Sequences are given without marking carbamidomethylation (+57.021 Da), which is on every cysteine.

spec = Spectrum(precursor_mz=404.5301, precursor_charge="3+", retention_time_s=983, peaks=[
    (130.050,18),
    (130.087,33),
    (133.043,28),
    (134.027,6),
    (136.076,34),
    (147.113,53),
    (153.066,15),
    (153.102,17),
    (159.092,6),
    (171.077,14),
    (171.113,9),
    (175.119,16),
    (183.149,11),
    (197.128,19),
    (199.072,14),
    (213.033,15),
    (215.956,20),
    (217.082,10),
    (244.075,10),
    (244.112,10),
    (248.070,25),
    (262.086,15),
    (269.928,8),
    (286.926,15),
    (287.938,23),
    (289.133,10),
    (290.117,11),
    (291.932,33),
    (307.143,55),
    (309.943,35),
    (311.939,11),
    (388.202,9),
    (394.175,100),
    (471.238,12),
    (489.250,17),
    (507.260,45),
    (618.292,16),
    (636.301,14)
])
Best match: KVCTSELSCK
Certainty: near certain, 99%
Alternative assignments: -
PTMs: only the fixed ones | Theoretical neutral mass: 1210.5686 Da | Precursor error: -0.1 ppm | Share of listed intensity explained: 59% | Species: Equus caballus | Stretches of unproven order: K1-C3
Labelled peaks:
147.113	y1
307.143	y2
394.175	y3
507.260	y4
636.301	y5
388.202	b3
489.250	b4
130.087	y1-NH3
289.133	y2-H2O
290.117	y2-NH3
618.292	y5-H2O
471.238	b4-H2O
199.072	int SE-H2O
217.082	int SE
244.075	int CT-H2O
248.070	int SC
262.086	int CT
133.043	immonium C(cam)

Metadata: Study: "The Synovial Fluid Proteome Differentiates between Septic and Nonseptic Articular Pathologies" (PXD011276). The sample analysed here came from Equus caballus. The sample: material: synovial fluid; health: osteoarthritis; extract: ProteoMiner low-abundance protein enrichment, on-bead tryptic digest. Peptides were generated by digestion with trypsin. Which instrument? Q Exactive.